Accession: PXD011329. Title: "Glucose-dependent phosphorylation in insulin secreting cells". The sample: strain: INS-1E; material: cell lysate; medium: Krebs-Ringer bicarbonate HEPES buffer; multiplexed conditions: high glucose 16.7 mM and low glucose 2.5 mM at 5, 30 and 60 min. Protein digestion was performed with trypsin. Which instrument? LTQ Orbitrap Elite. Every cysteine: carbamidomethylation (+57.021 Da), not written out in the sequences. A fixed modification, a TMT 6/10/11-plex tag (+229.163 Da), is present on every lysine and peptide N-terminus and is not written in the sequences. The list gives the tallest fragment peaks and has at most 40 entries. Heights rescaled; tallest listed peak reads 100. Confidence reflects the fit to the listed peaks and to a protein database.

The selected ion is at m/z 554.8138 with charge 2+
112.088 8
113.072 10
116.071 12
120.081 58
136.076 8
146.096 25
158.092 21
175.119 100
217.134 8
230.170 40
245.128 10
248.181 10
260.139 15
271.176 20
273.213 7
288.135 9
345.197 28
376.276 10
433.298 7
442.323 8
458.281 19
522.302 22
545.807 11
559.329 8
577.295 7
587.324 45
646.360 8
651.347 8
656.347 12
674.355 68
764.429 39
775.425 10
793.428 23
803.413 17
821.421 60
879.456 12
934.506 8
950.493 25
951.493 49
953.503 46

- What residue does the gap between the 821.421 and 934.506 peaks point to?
  The observed gap, 113.085, agrees with the residue mass of leucine or isoleucine (L/I), 113.084.

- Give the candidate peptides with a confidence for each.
  DLESFLR 0.99

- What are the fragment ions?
  175.119 y1+, 522.302 y4+, 651.347 y5+, 764.429 y6+, 345.197 b1+, 458.281 b2+, 587.324 b3+, 674.355 b4+, 821.421 b5+, 934.506 b6+, 158.092 y1-NH3+, 271.176 y2-NH3+, 656.347 b4-H2O+, 803.413 b5-H2O+, 559.329 a3+, 646.360 a4+, 793.428 a5+, 545.807 precursor-H2O++, 112.088 immonium R-NH3, 120.081 immonium F, 230.170 intact tag